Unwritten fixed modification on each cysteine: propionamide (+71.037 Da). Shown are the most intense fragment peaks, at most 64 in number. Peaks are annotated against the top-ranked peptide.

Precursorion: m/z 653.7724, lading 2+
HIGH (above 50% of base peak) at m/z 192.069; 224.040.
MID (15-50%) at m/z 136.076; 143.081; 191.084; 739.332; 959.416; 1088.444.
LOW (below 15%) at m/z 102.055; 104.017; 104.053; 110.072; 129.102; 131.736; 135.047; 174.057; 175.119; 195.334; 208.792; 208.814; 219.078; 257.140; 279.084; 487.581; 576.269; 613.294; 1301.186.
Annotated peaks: 175.119 = y1 | 576.269 = y5 | 739.332 = y6 | 959.416 = y8 | 1088.444 = y9 | 219.078 = b2 | 191.084 = a2 | 102.055 = Imm-E | 104.053 = Imm-M | 136.076 = Imm-Y
Call: SMEGYYQESGR
Estimated probability: 0.99
Mods: none | Formula: C54H79N15O21S | Calculated mass: 1305.5296 Da | Share of listed intensity explained: 33% | Backbone bonds with an ion: 5 of 10 | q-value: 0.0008 | Protein: RecQ-like DNA helicase BLM (Blm, O88700) | Taxon: Mus musculus | Measured neutral mass: 1305.530 Da | Order taken from the database: S1-M2, G4-Y5, Q7-G10

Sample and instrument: Species sampled: Mus musculus. The sample: strain: NIH-3T3; material: fibroblast cells; treatment: retroviral transduction of ARHGAP36-LAP; time: 24 hours after transduction; medium: DMEM with 10% calf serum; extract: LAP tandem affinity purification (anti-GFP and S-protein beads), on-bead digest. The digesting enzyme was trypsin.